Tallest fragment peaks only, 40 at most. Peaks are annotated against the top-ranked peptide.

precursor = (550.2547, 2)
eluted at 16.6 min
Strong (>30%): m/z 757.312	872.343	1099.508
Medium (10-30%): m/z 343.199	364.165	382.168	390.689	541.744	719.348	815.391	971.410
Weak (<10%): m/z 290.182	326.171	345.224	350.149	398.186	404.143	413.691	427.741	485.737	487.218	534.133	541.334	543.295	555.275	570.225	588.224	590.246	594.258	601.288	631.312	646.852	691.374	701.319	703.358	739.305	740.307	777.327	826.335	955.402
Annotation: 382.168 y3, 757.312 y6, 872.343 y7, 971.410 y8, 343.199 b3, 555.275 b5, 815.391 b7, 364.165 y3-H2O, 739.305 y6-H2O, 326.171 b3-NH3, 701.319 b6-NH3, 541.744 precursor-NH3^2, 1099.508 precursor
Match: KVDPDYPHE
Probability: 0.99
Formula: C49H70N12O17
Monoisotopic mass: 1098.4982 Da
Share of listed intensity explained: 66%
Cleavages seen: 6 of 8
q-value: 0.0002
Residues the ladder does not order: P4-D5, H8-E9

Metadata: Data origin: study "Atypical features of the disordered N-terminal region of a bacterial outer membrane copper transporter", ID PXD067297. The sample comes from Caulobacter vibrioides NA1000. Sample conditions: strain: NA1000; medium: PYE. Digest: trypsin. The spectra were recorded on timsTOF Pro.